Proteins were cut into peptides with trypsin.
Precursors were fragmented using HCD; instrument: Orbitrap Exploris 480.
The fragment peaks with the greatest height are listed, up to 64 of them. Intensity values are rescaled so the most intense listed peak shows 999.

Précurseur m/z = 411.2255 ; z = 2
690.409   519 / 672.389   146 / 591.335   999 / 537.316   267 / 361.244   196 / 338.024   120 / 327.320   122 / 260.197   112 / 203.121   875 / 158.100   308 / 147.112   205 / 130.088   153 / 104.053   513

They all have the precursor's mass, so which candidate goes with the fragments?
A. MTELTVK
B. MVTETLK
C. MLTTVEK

It is B, MVTETLK. Matches (b and y ions) = 2 for A, 5 for B and 2 for C.

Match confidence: 0.95
Next best: MSEITIK: 0.05
Ions assigned (top candidate): immonium M (104.053), y1-NH3 (130.088), y1 (147.112), a2 (203.121), y2 (260.197), y3 (361.244), y5 (591.335), y6-H2O (672.389), y6 (690.409)